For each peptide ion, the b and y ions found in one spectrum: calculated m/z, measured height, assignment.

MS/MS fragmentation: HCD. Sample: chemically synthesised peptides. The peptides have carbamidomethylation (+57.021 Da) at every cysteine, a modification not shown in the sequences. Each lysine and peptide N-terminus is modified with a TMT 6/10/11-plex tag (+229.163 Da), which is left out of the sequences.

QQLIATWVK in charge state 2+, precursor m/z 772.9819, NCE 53
358.23 100 b1+
376.28 22 y1+
475.34 7 y2+
486.29 80 b2+
599.37 26 b3+
661.42 1 y3+
712.46 8 b4+
783.49 3 b5+

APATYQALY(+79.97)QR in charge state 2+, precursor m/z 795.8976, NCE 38
175.12 29 y1+
301.21 100 b1+
303.18 5 y2+
398.26 3 b2+
469.30 7 b3+
546.21 8 y3+
570.34 15 b4+
645.80 7 y10++
659.29 8 y4+
730.33 14 y5+
733.41 12 b5+
861.47 13 b6+
932.50 15 b7+
1021.45 9 y7+
1045.59 10 b8+
1122.50 13 y8+
1193.54 10 y9+
1288.62 4 b9+
1290.59 57 y10+

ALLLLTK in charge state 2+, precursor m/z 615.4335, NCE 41
301.21 85 b1+
376.28 41 y1+
414.29 93 b2+
477.32 54 y2+
527.38 100 b3+
590.41 51 y3+
640.46 72 b4+
703.49 43 y4+
753.54 28 b5+
816.58 26 y5+
854.59 8 b6+
929.66 16 y6+

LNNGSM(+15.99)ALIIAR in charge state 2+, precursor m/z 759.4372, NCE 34
175.12 100 y1+
246.16 15 y2+
343.25 90 b1+
359.24 11 y3+
457.30 36 b2+
472.32 11 y4+
571.34 29 b3+
585.41 9 y5+
628.36 18 b4+
656.45 21 y6+
715.39 21 b5+
933.47 36 b7+
947.53 10 y9+
1046.55 27 b8+
1061.58 10 y10+
1159.63 23 b9+
1175.62 23 y11+
1272.72 9 b10+

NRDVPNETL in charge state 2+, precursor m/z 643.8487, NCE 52
132.10 75 y1+
233.15 44 y2+
344.21 100 b1+
357.71 19 b4++
406.23 37 b5++
463.26 25 b6++
500.31 44 b2+
615.34 100 b3+
714.41 12 b4+
925.51 12 b6+

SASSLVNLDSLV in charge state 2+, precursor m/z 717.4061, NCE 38
118.09 2 y1+
231.17 10 y2+
317.20 3 b1+
388.24 6 b2+
475.27 6 b3+
562.30 33 b4+
675.39 100 b5+
774.46 60 b6+
888.50 48 b7+
1001.58 5 b8+
1116.61 8 b9+
1117.61 3 y11+
1203.64 4 b10+

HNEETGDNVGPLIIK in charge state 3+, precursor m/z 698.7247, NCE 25
367.23 4 b1+
370.18 2 b4++
376.28 42 y1+
406.79 37 y5++
420.71 3 b5++
435.30 11 y6++
449.22 2 b6++
481.27 2 b2+
484.84 2 y7++
489.36 100 y2+
506.73 23 b7++
563.75 80 b8++
602.44 49 y3+
610.31 4 b3+
613.29 50 b9++
641.80 33 b10++
690.32 13 b11++
715.53 9 y4+
739.36 10 b4+
746.87 16 b12++
803.41 4 b13++
812.58 39 y5+
840.40 4 b5+
869.60 55 y6+
897.43 2 b6+
968.67 2 y7+
1012.45 8 b7+
1126.50 13 b8+
1225.56 22 b9+
1282.59 21 b10+

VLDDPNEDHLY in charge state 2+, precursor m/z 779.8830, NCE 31
182.08 2 y1+
295.17 2 y2+
329.24 7 b1+
432.22 8 y3+
442.32 5 b2+
547.25 3 y4+
557.35 20 b3+
632.80 60 b9++
672.38 100 b4+
676.29 1 y5+
689.35 16 b10++
769.43 3 b5+
790.34 1 y6+
883.47 10 b6+
887.39 21 y7+
1002.42 3 y8+
1012.51 14 b7+
1127.54 88 b8+
1230.53 2 y10+
1264.60 3 b9+